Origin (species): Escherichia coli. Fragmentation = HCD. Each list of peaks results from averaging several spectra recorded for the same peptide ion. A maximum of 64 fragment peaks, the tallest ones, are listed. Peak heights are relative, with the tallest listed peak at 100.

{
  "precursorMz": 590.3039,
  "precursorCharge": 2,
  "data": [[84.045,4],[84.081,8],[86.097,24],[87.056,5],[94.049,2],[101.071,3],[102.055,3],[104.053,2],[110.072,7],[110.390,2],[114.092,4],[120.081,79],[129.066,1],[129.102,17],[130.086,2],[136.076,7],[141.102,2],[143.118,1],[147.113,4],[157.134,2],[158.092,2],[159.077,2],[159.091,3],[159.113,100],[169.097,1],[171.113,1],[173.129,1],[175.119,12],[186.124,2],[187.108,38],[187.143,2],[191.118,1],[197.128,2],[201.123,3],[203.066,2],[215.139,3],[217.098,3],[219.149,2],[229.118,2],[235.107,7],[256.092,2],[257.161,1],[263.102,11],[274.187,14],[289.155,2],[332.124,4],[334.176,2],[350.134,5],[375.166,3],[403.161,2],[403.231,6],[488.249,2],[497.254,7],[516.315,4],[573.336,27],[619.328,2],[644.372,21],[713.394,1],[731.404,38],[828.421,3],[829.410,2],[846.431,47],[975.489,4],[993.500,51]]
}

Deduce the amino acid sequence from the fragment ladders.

Precursor (2+) at m/z 590.3039: neutral mass 1178.593 Da.

Start at 19.018 (water plus a proton) and follow the y series from the C-terminus:
y1 175.119: +156.101 = R
y2 274.187: +99.068 = V
y3 403.231: +129.044 = E
y4 516.315: +113.084 = L/I
y5 573.336: +57.021 = G
y6 644.372: +71.036 = A
y7 731.404: +87.032 = S
y8 846.431: +115.027 = a gap consistent with D
y9 993.500: +147.069 = F
Gap from the last y ion to MH+: 186.10 = a mass that would fit S + V

Reading from the N-terminal end, the b series starts at a proton (1.007):
b2 187.108: +186.101 = a mass that would fit S + V
b3 334.176: +147.068 = F

Result: [186.101]F[115.027]SAGLEVR, incomplete where a mass is shown. L is written for L/I.

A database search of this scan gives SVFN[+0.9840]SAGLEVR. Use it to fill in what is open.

SV accounts for the 186.101 gap (calc. 186.100).
N[+0.9840] accounts for the 115.027 gap (calc. 115.027).
Its calculated mass is 1178.593 Da, and the precursor gives 1178.593.

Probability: 0.99
Annotation:
- Imm-E-H2O, 84.045
- Imm-L/I, 86.097
- internal-AG-CO, 101.071
- Imm-E, 102.055
- Imm-F, 120.081
- internal-AG, 129.066
- internal-GL-CO, 143.118
- y1-NH3, 158.092
- internal-SA, 159.077
- a2, 159.113
- b2-H2O, 169.097
- internal-GL, 171.113
- y1, 175.119
- b2, 187.108
- internal-EV-CO, 201.123
- internal-N[+0.9840]S, 203.066
- internal-EV, 229.118
- internal-FN[+0.9840]-CO, 235.107
- y2-NH3, 257.161
- internal-FN[+0.9840], 263.102
- y2, 274.187
- internal-FN[+0.9840]S-H2O, 332.124
- b3, 334.176
- internal-FN[+0.9840]S, 350.134
- y3, 403.231
- y9-H2O 2+, 488.249
- y9 2+, 497.254
- y4, 516.315
- y5, 573.336
- y6, 644.372
- y7-H2O, 713.394
- y7, 731.404
- y8-H2O, 828.421
- y8-NH3, 829.410
- y8, 846.431
- y9-H2O, 975.489
- y9, 993.500